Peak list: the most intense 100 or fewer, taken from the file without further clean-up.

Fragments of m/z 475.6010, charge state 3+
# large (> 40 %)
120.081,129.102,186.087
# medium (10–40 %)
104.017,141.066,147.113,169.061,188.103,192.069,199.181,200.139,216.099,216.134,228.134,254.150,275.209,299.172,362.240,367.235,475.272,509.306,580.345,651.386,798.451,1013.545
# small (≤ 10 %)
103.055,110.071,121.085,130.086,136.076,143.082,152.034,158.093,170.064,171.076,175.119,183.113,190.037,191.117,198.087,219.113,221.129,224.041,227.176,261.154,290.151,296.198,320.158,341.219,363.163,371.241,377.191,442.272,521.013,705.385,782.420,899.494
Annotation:
147.11  y1
275.21  y2
362.24  y3
509.31  y4
580.35  y5
651.39  y6
798.45  y7
899.49  y8
1013.55  y9
186.09  b2
299.17  b3
129.10  y1-H2O
130.09  y1-NH3
169.06  b2-NH3
158.09  a2
143.08  internal AA
188.10  internal NT-CO
191.12  internal FA-CO
198.09  internal NT-H2O
199.18  internal LI-CO
200.14  internal NL-CO
216.10  internal NT
216.13  internal SK
219.11  internal FA
227.18  internal LI
228.13  internal NL
290.15  internal FAA
320.16  internal TFA
341.22  internal NLI
120.08  immonium F
121.09  immonium F 13C
170.06  b2-NH3 13C
Top hit: ANLINTFAAFSKK [near certain, 99%]
Modified residues: none; Calculated mass: 1423.7823 Da; Error: -0.8 ppm; Cleavages seen: 11 of 12; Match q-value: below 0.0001; Organism: Bacillus subtilis; Precursor neutral mass: 1423.781 Da; Order taken from the database: A1-N2

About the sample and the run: Biological source: Bacillus subtilis subsp. subtilis str. 168. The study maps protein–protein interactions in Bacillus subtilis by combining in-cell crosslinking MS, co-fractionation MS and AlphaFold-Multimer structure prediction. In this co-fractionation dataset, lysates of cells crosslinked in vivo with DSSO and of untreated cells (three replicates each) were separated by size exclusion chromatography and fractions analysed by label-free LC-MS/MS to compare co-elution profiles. Sample details: strain: 168. Proteins were digested with trypsin. Recorded on Q Exactive.